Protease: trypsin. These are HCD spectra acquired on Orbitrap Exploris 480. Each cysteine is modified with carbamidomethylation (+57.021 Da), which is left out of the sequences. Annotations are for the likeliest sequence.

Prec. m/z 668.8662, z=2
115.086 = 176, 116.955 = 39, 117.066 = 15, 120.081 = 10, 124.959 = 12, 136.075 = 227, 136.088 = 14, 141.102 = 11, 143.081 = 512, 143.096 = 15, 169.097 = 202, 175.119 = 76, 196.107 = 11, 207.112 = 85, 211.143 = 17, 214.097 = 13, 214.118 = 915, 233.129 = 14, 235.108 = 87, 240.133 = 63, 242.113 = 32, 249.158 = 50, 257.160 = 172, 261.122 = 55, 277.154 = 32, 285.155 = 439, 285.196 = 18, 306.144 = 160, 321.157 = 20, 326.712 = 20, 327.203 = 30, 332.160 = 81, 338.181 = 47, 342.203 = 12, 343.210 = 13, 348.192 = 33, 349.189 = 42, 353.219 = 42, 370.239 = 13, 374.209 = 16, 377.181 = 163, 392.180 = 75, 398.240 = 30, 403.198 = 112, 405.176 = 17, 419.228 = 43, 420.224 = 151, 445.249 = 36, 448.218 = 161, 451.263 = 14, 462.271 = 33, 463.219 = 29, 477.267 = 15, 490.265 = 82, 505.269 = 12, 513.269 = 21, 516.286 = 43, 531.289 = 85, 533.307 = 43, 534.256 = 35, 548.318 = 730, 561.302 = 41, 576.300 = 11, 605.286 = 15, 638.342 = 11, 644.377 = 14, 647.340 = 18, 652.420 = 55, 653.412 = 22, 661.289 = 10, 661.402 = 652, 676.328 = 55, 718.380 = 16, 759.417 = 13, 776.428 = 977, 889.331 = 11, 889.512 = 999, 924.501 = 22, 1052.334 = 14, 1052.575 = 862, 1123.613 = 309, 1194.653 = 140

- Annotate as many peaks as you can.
  - 115.086: a2
- 136.075: imm. Y
- 143.081: b2
- 175.119: y1
- 196.107: b3-H2O
- 207.112: int AY-CO
- 211.143: int IP
- 214.118: b3
- 235.108: int AY
- 249.158: int YL-CO
- 257.160: a4
- 277.154: int YL
- 285.155: b4
- 306.144: int AAY
- 321.157: y2-NH3
- 338.181: y2
- 342.203: int LDI
- 348.192: int AYL
- 374.209: int PLY
- 377.181: int AAAY
- 392.180: int YLD
- 419.228: int AAYL
- 420.224: a5
- 448.218: b5
- 451.263: y3
- 463.219: int AYLD
- 531.289: y4-NH3
- 533.307: a6
- 548.318: y4
- 561.302: b6
- 644.377: y5-NH3
- 661.402: y5
- 676.328: b7
- 776.428: y6
- 889.512: y7
- 1052.575: y8
- 1123.613: y9
- 1194.653: y10

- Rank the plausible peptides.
  AAAAYLDIPLYR
Match probability: 99%

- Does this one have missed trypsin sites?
  Zero.

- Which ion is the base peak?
  The ion at m/z 889.512 is y7, corresponding to the last 7 residues (LDIPLYR), charge 1+.

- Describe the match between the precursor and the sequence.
  Against the calculated m/z of 668.8666, the error is -0.6 ppm.